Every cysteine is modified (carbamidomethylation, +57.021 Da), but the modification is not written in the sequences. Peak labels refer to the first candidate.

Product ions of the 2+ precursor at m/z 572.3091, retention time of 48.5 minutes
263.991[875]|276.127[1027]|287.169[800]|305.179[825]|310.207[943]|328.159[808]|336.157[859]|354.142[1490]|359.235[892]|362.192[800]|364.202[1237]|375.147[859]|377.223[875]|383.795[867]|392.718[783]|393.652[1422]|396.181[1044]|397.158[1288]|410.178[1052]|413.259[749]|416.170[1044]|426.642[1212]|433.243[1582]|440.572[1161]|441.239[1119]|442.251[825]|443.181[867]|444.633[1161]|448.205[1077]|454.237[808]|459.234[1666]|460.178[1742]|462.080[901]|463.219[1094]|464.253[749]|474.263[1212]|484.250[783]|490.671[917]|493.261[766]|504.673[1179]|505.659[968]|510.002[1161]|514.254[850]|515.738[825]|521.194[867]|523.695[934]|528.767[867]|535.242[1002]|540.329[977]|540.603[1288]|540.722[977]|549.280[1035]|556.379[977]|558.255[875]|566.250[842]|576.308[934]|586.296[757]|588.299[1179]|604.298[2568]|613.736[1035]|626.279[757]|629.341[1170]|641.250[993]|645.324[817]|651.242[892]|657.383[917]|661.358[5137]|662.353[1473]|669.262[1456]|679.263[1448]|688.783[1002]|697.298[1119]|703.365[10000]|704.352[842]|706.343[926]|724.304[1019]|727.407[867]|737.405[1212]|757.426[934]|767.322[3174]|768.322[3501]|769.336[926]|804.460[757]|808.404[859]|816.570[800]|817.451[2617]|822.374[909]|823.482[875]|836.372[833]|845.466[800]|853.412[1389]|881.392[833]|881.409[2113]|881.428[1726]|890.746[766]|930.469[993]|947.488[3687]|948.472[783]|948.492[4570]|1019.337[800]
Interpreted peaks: 305.179 -> y3; 604.298 -> y7; 703.365 -> y8; 947.488 -> y10; 287.169 -> y3-H2O; 930.469 -> y10-NH3
Assignment: PVMLVGNAGTGK
Match confidence: 0.80

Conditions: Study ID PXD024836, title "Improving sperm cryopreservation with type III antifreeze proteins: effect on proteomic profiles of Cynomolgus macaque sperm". Sample details: organism: Macaca fascicularis; material: sperm. Enzyme: trypsin. The spectra were recorded on timsTOF Pro.